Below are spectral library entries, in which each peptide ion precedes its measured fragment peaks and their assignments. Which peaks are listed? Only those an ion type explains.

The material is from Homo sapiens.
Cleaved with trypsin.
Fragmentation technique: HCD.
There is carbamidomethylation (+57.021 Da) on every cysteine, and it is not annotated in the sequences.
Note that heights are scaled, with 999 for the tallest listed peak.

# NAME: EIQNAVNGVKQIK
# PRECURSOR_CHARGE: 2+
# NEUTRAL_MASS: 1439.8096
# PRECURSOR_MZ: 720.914
786.484	999 = y7
215.140	878 = a2
1070.636	846 = y10
591.340	817 = y11-NH3++
711.906	786 = p-H2O++
538.265	731 = b5-H2O
885.552	651 = y8
956.599	473 = y9
516.354	333 = y4
556.268	325 = b5
353.183	275 = b3-H2O
600.353	257 = y11++ isotope
1053.612	247 = y10-NH3
129.103	240 = y1-H2O
147.113	228 = y1
599.855	225 = y11++
672.438	205 = y6
243.134	203 = b2
243.111	199 = int QN
388.255	190 = y3
242.150	186 = int IQ
225.124	182 = b2-H2O
467.225	156 = b4-H2O
260.198	144 = y2
Estimated probability: 0.99

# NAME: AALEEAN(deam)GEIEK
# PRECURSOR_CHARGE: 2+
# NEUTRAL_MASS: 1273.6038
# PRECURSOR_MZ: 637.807
890.406	999 = y8
761.364	960 = y7
690.328	841 = y6
243.133	815 = int LE
1019.450	678 = y9
256.165	484 = b3
143.081	453 = b2
575.301	419 = y5
215.138	411 = int LE-CO
872.397	299 = y8-H2O
115.086	249 = a2
147.112	234 = y1
372.175	203 = int LEE
1001.434	199 = y9-H2O
276.154	194 = y2
157.133	169 = int AL-CO
389.238	163 = y3
129.102	159 = y1-H2O
258.145	148 = y2-H2O
385.208	145 = b4
130.086	121 = y1-NH3
357.212	117 = a4
1132.525	117 = y10
185.128	113 = int AL
312.118	98 = int EEA-H2O
241.081	97 = int EE-H2O
314.169	86 = int ALE
259.091	78 = int EE
443.210	78 = int ALEE
367.194	70 = b4-H2O
330.128	48 = int EEA
102.055	44 = E immonium
244.093	44 = int AN(deam)G
183.076	38 = int EA-H2O
201.086	38 = int EA
673.307	36 = y6-NH3
300.154	35 = int GEI
566.768	34 = y10++
302.097	33 = int N(deam)GE
Estimated probability: 0.99